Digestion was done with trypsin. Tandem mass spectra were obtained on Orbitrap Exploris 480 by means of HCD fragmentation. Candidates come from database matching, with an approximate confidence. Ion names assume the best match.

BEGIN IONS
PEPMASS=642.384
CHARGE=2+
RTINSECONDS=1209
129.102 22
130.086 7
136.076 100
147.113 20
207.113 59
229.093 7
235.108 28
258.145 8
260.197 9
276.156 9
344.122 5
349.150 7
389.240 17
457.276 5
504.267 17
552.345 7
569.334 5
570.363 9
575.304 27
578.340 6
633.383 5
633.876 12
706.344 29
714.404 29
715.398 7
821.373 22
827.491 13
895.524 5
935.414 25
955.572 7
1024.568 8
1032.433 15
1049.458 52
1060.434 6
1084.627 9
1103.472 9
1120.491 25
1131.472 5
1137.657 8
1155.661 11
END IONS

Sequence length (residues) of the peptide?
Length: 11 residues.

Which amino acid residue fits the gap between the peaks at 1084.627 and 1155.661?
The distance between the peaks is 71.034, which fits the residue mass of alanine (A), 71.037.

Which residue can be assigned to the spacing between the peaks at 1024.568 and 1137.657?
It works out to 113.089, which fits leucine or isoleucine (L/I) (residue mass 113.084).

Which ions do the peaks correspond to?
y1-18	129.10
y1-17	130.09
y1	147.11
y2	260.20
y3	389.24
b4	457.28
y4	504.27
b5-18	552.35
b10^2	569.33
b5	570.36
y10^2	578.34
precursor-18^2	633.38
precursor-17^2	633.88
y6	714.40
y7	827.49
b8	895.52
y8	955.57
b9	1024.57
y9	1084.63
b10	1137.66
y10	1155.66

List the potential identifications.
KAEKLPLDELK 99%
Another precursor seems to contribute: YANNDMADLEK, charge 2, m/z 642.28; its peaks: b2 235.11, y2 276.16, b3 349.15, y5 575.30, y6 706.34, y7 821.37, y8 935.41, y9 1049.46, y10 1120.49